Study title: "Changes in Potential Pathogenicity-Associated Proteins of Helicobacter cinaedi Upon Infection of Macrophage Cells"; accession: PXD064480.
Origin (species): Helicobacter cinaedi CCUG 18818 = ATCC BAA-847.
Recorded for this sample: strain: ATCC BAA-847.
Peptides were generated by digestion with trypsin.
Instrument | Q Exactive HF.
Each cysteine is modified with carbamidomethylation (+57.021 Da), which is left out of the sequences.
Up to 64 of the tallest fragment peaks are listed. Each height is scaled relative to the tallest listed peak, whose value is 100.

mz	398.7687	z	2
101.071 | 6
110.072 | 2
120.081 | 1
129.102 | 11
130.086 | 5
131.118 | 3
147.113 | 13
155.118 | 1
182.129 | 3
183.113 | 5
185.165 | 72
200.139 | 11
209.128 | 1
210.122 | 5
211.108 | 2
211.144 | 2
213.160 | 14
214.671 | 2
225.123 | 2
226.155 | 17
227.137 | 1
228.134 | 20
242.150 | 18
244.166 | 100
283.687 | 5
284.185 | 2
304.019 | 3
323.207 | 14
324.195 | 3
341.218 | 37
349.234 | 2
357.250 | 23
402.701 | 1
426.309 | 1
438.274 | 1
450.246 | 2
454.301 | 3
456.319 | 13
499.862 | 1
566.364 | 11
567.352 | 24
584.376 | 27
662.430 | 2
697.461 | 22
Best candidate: VLQVLPK - confident, 99%
PTMs: none; Theoretical neutral mass: 795.5218 Da; Precursor error: +1.3 ppm; Matched intensity: 89%; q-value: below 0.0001; Source protein: Large ribosomal subunit protein uL24 (rplX, A0AAI8QGK7); Residues: 26-32; Organism: Helicobacter cinaedi; Neutral mass: 795.523 Da; Order not fixed by the main ion series: none
Explained peaks: 147.113 [y(1)+] | 244.166 [y(2)+] | 357.250 [y(3)+] | 456.319 [y(4)+] | 584.376 [y(5)+] | 697.461 [y(6)+] | 349.234 [y(6)++] | 213.160 [b(2)+] | 341.218 [b(3)+] | 129.102 [y(1)-H2O+] | 130.086 [y(1)-NH3+] | 226.155 [y(2)-H2O+] | 227.137 [y(2)-NH3+] | 567.352 [y(5)-NH3+] | 323.207 [b(3)-H2O+] | 324.195 [b(3)-NH3+] | 185.165 [a(2)+] | 200.139 [int(QV-CO)] | 211.144 [int(LP)] | 228.134 [int(QV)] | 242.150 [int(LQ)] | 438.274 [int(QVLP)] | 454.301 [int(LQVL)] | 101.071 [imm(Q)]